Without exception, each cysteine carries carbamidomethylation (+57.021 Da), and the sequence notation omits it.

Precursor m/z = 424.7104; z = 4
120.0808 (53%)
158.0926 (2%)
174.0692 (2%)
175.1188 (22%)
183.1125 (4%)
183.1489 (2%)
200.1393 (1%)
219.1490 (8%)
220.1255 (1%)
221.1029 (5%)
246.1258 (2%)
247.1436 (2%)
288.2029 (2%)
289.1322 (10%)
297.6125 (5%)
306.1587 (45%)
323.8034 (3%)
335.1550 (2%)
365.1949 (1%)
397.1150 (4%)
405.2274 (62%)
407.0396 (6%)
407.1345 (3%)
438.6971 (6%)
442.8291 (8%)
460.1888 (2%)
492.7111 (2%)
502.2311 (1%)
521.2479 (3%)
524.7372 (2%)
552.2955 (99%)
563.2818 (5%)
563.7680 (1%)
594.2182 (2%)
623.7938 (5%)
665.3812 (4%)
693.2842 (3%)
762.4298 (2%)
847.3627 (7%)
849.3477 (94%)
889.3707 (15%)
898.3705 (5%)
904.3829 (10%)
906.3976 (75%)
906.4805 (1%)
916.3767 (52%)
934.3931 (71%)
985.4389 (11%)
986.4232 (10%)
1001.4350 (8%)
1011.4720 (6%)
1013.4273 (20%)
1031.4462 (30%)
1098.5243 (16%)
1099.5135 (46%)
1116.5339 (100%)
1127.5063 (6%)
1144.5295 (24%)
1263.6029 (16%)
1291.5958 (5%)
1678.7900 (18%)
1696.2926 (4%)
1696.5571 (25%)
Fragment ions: 175.12 y1 | 306.16 y2 | 405.23 y3 | 552.30 y4 | 665.38 y5 | 762.43 y6 | 906.48 y8 | 594.22 b5 | 693.28 b6 | 847.36 b8 | 934.39 b9 | 1031.45 b10 | 1144.53 b11 | 1291.60 b12 | 158.09 y1-17 | 289.13 y2-17 | 916.38 b9-18 | 1013.43 b10-18 | 1127.51 b11-17 | 200.14 a2 | 906.40 a9 | 1116.53 a11 | 1263.60 a12 | 219.15 int(FV-28) | 247.14 int(FV) | 120.08 imm. F
Candidate peptides:
  QVQAEVPGSPIFVMR plus a calcium ion in place of two protons (+37.947 Da), site not determined: 0.90
Taxon: Homo sapiens
Precursor neutral mass: 1694.812 Da

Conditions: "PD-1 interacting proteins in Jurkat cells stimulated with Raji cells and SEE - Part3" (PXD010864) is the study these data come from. The sample under study is from Homo sapiens. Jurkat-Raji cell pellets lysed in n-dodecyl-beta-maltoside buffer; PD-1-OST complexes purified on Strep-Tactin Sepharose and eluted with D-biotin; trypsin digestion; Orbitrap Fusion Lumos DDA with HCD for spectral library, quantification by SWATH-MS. Recorded for this sample: strain: Jurkat T cells with Raji B cells; material: cell lysate; extract: Strep-Tactin affinity purification of PD-1 complexes. Proteins were proteolysed with trypsin. The instrument was Orbitrap Fusion Lumos. Multiply charged fragments may be listed at their singly charged m/z, since the data were charge-deconvoluted.